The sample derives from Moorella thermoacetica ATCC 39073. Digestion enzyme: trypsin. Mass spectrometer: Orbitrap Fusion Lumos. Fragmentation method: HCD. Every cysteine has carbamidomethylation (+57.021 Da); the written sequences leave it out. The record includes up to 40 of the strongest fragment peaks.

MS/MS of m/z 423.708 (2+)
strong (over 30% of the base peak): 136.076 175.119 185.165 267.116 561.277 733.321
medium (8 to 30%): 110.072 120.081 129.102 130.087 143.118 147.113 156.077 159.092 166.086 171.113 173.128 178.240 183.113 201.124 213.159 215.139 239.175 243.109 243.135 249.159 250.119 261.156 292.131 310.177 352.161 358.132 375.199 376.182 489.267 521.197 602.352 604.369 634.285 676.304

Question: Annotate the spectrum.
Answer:
143.118 a2
159.092 immonium W
171.113 b2
175.119 y1
375.199 y3
561.277 y4
676.304 y5
733.321 y6

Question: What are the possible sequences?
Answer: IGDWAER (99%)

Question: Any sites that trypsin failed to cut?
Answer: The peptide contains none.

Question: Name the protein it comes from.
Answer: Dissimilatory sulfite reductase beta subunit (Moth_1600, Q2RI33), residues 336 to 342 (not unique: other genes encoding it, 1).